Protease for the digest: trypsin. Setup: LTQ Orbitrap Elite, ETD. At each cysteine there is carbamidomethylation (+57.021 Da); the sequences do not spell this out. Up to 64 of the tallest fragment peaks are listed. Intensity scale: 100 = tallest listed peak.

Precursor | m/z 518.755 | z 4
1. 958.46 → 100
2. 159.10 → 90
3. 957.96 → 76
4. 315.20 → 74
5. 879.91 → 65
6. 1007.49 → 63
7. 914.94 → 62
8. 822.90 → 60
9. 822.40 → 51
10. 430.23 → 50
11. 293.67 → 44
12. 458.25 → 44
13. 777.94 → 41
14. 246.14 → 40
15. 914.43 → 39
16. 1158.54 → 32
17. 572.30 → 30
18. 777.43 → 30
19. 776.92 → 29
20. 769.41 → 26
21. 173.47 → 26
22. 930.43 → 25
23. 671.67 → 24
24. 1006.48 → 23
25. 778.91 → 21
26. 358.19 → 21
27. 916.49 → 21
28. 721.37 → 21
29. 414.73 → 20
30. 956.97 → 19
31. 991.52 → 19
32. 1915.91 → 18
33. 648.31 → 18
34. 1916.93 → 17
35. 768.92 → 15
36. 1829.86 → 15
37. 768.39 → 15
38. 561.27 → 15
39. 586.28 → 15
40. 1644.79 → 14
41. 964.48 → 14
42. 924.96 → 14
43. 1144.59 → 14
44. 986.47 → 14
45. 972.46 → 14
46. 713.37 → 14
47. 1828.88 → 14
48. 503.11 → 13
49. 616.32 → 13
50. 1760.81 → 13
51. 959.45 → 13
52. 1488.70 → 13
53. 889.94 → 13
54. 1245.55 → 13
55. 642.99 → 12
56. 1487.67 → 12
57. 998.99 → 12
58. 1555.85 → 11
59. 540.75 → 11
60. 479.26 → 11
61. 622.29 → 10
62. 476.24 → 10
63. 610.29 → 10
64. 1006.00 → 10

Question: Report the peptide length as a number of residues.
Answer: Number of residues: 18.

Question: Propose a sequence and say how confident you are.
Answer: EVSPMSAPNMPSIERDRR
Match probability: 99%

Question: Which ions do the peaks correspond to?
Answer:
159.10  z1
246.14  c2
293.67  z4++
315.20  z2
358.19  z5++
414.73  z6++
430.23  c4
458.25  z7++
561.27  c5
572.30  z9++
642.99  z17+++
713.37  z12++
822.40  c15++
822.90  c15++ iso1
879.91  c16++
914.43  z16++
914.94  z16++ iso1
930.43  c9
957.96  c17++
958.46  c17++ iso1
1144.59  z9+H
1158.54  c11
1245.55  c12
1487.67  c14
1644.79  z14+H
1828.88  z16+H